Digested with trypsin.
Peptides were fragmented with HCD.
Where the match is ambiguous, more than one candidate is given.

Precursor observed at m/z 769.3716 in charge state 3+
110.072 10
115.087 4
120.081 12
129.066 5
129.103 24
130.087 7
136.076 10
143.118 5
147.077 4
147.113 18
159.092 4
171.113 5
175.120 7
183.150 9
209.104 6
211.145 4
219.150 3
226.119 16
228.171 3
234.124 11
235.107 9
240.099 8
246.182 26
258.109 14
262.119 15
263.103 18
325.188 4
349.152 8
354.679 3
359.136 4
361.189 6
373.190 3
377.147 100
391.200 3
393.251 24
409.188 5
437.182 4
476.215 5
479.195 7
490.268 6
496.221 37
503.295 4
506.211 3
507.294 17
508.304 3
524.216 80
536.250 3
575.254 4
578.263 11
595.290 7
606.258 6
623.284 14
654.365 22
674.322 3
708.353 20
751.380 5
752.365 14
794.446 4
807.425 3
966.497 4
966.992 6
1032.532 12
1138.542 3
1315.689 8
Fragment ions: Imm-F (120.081), a2 (147.077), y1 (175.120), b3-H2O (258.109), y6 2+ (354.679), b10 2+ (496.221), y6 (708.353), y7 (807.425), y9 (1032.532), y12 (1315.689)
Peptide: SSTSDAADQKPSVPQVPFMSAR
Assignment confidence: 60%